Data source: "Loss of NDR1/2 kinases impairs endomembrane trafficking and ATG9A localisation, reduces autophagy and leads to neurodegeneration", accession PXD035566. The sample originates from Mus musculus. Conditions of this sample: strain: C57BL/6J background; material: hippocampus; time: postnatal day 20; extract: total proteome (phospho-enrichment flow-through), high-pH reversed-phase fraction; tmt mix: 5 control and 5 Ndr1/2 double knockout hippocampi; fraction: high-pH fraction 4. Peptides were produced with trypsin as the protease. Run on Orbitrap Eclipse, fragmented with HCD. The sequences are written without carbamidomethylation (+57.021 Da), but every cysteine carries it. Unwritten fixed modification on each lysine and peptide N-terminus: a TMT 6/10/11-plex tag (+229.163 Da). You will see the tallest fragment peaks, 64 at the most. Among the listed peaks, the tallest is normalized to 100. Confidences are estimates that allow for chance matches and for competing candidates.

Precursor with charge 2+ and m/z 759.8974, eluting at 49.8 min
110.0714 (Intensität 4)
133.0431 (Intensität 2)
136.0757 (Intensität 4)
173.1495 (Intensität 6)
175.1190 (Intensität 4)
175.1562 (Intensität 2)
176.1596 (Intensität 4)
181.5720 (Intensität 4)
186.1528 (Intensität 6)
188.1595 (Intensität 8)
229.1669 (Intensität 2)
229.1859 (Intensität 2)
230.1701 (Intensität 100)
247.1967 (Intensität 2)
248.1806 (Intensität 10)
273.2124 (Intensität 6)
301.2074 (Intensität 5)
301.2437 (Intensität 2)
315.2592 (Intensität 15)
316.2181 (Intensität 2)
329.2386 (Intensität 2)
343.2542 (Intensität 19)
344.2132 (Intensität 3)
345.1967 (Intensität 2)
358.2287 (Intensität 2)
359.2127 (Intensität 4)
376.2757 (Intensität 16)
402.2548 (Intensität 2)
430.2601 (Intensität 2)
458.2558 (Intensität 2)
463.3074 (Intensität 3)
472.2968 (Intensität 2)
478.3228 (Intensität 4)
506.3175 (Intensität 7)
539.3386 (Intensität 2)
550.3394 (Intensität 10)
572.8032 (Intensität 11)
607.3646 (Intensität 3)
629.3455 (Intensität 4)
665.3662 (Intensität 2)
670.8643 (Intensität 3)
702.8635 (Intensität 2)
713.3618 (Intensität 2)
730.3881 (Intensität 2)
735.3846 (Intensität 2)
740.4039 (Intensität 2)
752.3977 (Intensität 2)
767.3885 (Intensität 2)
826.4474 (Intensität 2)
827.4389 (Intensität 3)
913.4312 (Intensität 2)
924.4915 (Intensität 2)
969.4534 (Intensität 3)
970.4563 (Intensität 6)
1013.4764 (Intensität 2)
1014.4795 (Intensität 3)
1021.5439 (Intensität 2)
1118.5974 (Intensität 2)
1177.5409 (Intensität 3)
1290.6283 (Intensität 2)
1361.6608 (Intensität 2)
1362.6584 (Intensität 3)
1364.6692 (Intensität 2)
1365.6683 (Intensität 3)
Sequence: LYTCSDSSK - almost certain
PTMs: only the fixed ones | Elemental formula: C59[13C]8H109N13[15N]2O22S | Calculated monoisotopic mass: 1517.7801 Da | Precursor error: +0.1 ppm | Backbone bonds with an ion: 8 of 8 | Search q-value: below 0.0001 | Protein's organism: Mus musculus | Order not shown by the fragments: none
Labelled peaks:
- y1, 376.2757
- y2, 463.3074
- y3, 550.3394
- y4, 665.3662
- y5, 752.3977
- y7, 1013.4764
- b1, 343.2542
- b2, 506.3175
- b3, 607.3646
- b4, 767.3885
- b6, 969.4534
- a1, 315.2592
- a2, 478.3228
- immonium C(cam), 133.0431
- immonium Y, 136.0757
- intact tag, 230.1701